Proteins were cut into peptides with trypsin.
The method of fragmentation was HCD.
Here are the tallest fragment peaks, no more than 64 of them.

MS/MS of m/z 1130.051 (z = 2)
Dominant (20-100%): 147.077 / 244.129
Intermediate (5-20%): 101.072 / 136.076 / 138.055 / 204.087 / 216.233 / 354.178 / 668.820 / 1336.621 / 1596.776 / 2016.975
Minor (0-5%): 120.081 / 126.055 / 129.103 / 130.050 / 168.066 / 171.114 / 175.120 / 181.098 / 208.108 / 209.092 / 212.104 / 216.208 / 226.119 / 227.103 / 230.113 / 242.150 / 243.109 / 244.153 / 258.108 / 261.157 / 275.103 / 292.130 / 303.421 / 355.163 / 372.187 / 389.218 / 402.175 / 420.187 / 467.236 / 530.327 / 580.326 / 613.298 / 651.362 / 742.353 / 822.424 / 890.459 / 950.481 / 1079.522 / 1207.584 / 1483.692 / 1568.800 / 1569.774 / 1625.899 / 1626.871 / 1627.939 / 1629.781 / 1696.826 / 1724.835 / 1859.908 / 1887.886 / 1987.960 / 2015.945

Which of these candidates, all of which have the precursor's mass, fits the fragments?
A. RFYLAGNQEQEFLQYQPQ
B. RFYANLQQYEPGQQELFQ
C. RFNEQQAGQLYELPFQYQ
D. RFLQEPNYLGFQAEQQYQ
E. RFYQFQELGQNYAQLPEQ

Option A.

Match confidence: 0.99
Explained peaks: 147.077 = y1 | 244.129 = y2 | 372.187 = y3 | 467.236 = b3 | 580.326 = b4 | 651.362 = b5 | 822.424 = b7 | 950.481 = b8 | 1079.522 = b9 | 1207.584 = b10 | 1336.621 = b11 | 668.820 = b11²⁺ | 1483.692 = b12 | 742.353 = b12²⁺ | 1596.776 = b13 | 1724.835 = b14 | 1887.886 = b15 | 2015.945 = b16 | 130.050 = y1-NH3 | 226.119 = y2-H2O | 227.103 = y2-NH3 | 354.178 = y3-H2O | 355.163 = y3-NH3 | 1859.908 = a15 | 1987.960 = a16 | 230.113 = int QE-CO | 242.150 = int LQ | 243.109 = int NQ | 258.108 = int QE | 261.157 = int FL | 292.130 = int QY | 389.218 = int FLQ | 420.187 = int QYQ | 101.072 = Imm-Q | 120.081 = Imm-F | 136.076 = Imm-Y